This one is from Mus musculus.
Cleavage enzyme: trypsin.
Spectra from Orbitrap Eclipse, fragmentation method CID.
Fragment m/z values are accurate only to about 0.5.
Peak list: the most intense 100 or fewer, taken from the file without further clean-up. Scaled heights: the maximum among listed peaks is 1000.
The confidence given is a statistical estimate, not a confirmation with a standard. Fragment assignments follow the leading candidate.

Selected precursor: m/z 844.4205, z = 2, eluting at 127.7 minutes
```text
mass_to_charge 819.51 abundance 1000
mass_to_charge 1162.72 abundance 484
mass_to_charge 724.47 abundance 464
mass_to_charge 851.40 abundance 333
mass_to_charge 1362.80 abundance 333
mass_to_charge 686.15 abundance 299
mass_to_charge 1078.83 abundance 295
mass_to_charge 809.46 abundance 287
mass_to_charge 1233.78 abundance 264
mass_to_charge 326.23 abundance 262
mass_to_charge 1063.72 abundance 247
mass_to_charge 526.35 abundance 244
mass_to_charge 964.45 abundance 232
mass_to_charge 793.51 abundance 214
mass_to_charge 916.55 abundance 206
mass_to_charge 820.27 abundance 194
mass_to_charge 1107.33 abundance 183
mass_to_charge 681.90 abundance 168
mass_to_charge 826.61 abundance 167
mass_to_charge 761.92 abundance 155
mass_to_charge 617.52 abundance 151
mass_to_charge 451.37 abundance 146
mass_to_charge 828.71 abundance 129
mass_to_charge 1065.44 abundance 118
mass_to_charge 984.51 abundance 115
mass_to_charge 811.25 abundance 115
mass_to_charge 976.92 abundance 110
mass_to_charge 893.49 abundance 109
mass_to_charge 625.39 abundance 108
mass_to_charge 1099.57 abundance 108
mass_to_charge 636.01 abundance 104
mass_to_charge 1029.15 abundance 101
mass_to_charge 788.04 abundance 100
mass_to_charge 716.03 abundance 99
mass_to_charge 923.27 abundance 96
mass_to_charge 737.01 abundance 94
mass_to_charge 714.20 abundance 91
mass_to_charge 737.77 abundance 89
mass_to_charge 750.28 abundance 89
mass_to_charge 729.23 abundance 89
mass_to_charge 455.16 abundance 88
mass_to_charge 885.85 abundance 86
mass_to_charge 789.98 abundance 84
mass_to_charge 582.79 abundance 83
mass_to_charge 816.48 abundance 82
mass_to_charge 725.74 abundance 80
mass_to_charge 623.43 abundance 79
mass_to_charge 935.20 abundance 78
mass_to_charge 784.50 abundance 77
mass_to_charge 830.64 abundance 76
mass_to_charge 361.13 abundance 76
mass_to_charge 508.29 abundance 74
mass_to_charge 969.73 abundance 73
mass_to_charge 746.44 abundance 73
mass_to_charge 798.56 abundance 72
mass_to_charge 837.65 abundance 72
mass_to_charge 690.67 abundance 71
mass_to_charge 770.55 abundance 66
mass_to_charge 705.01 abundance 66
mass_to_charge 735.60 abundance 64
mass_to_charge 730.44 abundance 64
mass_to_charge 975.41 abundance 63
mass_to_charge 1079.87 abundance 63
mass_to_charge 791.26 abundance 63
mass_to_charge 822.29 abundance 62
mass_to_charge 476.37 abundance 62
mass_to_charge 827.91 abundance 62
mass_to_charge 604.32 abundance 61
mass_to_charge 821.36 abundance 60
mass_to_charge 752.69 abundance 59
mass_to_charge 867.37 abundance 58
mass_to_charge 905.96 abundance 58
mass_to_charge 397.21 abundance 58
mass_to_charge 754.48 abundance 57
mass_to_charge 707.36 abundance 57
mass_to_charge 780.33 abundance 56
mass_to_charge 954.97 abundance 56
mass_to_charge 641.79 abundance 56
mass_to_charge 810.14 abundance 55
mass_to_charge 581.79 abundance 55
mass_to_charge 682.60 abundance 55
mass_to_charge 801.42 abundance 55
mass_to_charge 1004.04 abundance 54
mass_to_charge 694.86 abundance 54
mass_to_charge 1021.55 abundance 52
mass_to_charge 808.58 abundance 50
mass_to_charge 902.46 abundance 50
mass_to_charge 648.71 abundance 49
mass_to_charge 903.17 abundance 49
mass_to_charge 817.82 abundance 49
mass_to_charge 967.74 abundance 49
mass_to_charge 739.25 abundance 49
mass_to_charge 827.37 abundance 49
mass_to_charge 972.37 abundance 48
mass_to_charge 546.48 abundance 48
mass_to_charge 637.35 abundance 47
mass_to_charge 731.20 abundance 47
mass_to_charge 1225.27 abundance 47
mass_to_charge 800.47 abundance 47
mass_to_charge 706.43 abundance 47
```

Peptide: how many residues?
Peptide length = 12 residues.

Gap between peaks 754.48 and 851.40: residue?
The spacing comes out at 96.92. That corresponds to proline (P), residue mass 97.05.

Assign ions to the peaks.
- 326.23: y2+ +C(+57.02)F
- 455.16: y3+ +E
- 526.35: y4+ +A
- 625.39: y5+ +V
- 754.48: y6+ +E
- 851.40: y7+ +P
- 964.45: y8+ +L
- 1065.44: y9+ +T
- 476.37: b2+ +(+304.21)-GN
- 623.43: b3+ +F
- 724.47: b4+ +T
- 837.65: b5+ +L
- 1063.72: b7+ +PE
- 1162.72: b8+ +V
- 1233.78: b9+ +A
- 1362.80: b10+ +E
- 508.29: y4-H2O+
- 706.43: b4-H2O+
- 707.36: b4-NH3+
- 819.51: b5-H2O+
- 916.55: b6-H2O+
- 809.46: a5+

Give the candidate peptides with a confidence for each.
{"(+304.21)-GNFTLPEVAEC(+57.02)F": "firm"}

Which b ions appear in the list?
b2, b3, b4, b5, b7, b8, b9 and b10.

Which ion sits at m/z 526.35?
m/z 526.35 = y4+; the last 4 residues (AECF), charge 1+.

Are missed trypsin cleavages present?
Count: 0.